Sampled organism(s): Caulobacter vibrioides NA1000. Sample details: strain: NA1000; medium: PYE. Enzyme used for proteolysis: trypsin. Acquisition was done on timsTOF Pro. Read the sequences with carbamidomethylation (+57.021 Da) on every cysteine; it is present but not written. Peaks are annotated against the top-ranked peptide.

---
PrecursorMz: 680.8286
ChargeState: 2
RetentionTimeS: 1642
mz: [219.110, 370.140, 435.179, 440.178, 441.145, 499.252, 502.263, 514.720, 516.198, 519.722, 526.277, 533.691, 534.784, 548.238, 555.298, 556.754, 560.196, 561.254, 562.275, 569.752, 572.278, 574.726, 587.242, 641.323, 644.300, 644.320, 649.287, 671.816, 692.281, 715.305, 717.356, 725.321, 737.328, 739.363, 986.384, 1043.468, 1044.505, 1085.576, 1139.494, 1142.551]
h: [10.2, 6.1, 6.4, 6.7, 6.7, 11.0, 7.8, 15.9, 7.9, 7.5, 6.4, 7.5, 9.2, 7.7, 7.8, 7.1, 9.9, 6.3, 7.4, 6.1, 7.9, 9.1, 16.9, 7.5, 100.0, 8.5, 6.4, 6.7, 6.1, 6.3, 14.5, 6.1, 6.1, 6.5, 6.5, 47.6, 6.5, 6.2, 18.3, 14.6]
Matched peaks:
y5: 644.300
y9: 1043.468
y10 +V: 1142.551
b2 +AF: 219.110
b7: 717.356
y6-18: 739.363
b6-17: 587.242
p-18(2+): 671.816
Candidates:
1. AFVGDNLPDEQR - 90%
PTMs: none
Chemical formula: C58H89N17O21
Precursor mass error: +0.6 ppm
Bonds covered: 3 of 11
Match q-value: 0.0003
Source protein: Cytoplasmic membrane maltose transporter malY (malY, A0A0H3C9M4)
Location: 125-136